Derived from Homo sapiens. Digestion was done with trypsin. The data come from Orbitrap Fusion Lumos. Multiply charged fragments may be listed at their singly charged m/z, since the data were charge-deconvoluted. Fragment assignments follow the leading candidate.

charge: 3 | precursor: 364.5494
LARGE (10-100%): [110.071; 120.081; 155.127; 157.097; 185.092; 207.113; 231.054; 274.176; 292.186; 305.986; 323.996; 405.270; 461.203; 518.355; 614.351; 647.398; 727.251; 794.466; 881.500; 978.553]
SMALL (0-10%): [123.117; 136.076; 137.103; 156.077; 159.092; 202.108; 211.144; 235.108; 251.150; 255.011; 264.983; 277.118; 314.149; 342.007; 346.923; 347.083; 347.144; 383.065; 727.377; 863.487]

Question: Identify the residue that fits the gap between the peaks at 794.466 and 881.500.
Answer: Observed difference: 87.034. Matching residue: serine (S). Residue mass: 87.032.

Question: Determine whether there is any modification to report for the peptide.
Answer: Yes, the following: a heavy SILAC label on K9.

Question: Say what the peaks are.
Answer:
y1	155.127
y2	292.186
y3	405.270
y4	518.355
y5	647.398
y6	794.466
y7	881.500
y8	978.553
b2	211.144
y2-H2O	274.176
y7-H2O	863.487
internal-PSFE	461.203
imm(H)	110.071
imm(F)	120.081

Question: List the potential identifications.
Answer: LPSFELLHK[+8.0142], 0.99

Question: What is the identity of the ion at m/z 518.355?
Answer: The peak at m/z 518.355 is the ion y4, which here means the last 4 residues (LLHK), charge 1+.

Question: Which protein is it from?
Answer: DNA damage-binding protein 1 (DDB1, Q16531), residues 571 to 579.

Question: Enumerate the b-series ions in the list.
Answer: b2.